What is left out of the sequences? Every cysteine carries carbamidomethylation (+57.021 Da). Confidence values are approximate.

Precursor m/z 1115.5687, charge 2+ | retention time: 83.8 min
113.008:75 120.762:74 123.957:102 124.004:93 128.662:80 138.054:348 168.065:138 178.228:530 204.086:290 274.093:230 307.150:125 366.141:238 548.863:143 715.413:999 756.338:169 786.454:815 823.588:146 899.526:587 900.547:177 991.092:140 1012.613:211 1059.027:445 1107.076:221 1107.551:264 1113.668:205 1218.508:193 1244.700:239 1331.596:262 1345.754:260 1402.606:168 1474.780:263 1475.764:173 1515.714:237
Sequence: LPQGCAEQ[+0.9840]TMTLLAPTLAASR
Confidence: strong
Alternatives: none
Chemical formula: C94H160N26O32S2; Calculated mass: 2229.1133 Da; Error: +4.3 ppm; Share of listed intensity explained: 57%; Bond coverage: 9 of 20; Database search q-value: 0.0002
Matched peaks: y_7 = 715.413; y_8 +A = 786.454; y_9 +L = 899.526; y_10 +L = 1012.613; y_11 +T = 1113.668; y_12 +M = 1244.700; y_13 +T = 1345.754; y_14 +Q[+0.9840] = 1474.780; y_20^2 = 1059.027; b_7 = 756.338; b_11 = 1218.508; b_12 +L = 1331.596; b_14 +LA = 1515.714

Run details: Protein digestion was performed with trypsin. Spectra were acquired by HCD fragmentation; the instrument was Orbitrap Fusion Lumos.